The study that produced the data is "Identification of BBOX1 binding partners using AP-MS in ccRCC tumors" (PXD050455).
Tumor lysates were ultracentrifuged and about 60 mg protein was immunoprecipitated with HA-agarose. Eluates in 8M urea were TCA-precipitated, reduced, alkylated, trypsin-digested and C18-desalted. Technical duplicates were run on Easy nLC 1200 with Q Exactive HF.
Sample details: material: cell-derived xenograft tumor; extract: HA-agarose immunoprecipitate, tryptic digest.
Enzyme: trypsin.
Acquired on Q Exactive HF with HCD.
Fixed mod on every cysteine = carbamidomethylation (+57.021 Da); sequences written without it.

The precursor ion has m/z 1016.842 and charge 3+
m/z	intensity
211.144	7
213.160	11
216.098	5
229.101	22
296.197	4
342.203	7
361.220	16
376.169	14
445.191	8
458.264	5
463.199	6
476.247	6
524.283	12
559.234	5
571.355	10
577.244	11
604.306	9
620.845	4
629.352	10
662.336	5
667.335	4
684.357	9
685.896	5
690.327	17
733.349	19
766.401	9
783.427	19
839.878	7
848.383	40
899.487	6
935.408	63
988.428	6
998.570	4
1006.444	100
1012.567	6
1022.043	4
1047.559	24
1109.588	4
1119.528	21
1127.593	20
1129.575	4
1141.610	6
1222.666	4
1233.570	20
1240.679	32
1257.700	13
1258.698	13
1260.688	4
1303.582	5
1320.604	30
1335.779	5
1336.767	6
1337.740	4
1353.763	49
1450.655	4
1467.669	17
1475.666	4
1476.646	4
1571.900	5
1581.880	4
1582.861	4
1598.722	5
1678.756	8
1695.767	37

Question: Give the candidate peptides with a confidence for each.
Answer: VLELDNVKSEIIPMFSNLASDEQDSVR [99%]

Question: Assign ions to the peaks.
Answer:
1006.444  y9
935.408  y8
1353.763  b12
848.383  y7
1695.767  y15
1240.679  b11
1320.604  y12
229.101  PM internal
1119.528  y10
1233.570  y11
1127.593  b10
783.427  b7
733.349  y6
1467.669  y13
690.327  PMFSNL internal
361.220  y3
376.169  PMF internal
213.160  b2
577.244  PMFSN internal
766.401  b7-NH3
604.306  y5
684.357  b6
342.203  b3
839.878  y15-NH3^2
211.144  IP internal
476.247  y4
988.428  y9-H2O
463.199  PMFS internal
1598.722  y14
1303.582  y12-NH3
458.264  KSEI internal
1109.588  b10-H2O
1022.043  b18^2
667.335  b6-NH3
1450.655  y13-NH3
1222.666  b11-H2O
620.845  b11^2

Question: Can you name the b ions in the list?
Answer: b2, b3, b6, b7, b10, b11, b12 and b18.

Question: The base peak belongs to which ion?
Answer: The peak at m/z 1006.444 is assigned to y9, which represents the last 9 residues (ASDEQDSVR), charge 1+.